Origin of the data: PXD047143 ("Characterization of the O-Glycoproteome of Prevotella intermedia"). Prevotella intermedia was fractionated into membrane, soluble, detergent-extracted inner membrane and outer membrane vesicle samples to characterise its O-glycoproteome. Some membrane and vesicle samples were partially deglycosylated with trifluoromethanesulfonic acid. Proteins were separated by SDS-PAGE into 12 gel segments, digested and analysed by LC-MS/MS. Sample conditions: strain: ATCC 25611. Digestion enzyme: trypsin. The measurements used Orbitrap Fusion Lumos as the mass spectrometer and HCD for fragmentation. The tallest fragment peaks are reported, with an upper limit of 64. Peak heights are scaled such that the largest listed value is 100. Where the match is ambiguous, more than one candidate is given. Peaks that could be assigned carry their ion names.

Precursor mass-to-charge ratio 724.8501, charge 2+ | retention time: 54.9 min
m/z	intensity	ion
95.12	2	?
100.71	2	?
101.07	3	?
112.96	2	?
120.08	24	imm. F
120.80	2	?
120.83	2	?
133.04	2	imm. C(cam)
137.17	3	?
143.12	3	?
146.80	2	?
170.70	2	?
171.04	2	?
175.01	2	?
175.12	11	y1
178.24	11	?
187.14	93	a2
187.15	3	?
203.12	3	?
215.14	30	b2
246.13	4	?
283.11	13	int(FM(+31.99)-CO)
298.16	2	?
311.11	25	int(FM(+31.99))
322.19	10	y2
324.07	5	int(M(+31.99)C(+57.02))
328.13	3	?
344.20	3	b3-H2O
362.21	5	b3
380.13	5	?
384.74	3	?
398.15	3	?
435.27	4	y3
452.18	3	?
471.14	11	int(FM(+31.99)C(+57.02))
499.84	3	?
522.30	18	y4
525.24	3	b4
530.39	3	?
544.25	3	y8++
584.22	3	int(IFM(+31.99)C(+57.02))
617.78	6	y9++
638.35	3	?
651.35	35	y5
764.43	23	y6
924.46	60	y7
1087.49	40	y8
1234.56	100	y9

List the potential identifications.
TIFM(+31.99)C(+57.02)IESLFR
Estimated probability: 0.90
Close rivals: none close

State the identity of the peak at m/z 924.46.
The ion y7 accounts for m/z 924.46: the last 7 residues (CIESLFR), charge 1+.

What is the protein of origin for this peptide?
Crp/Fnr family transcriptional regulator (CLI71_08375, A0A0H5B0K2), residues 82 to 92; number of other genes with the same peptide: 1.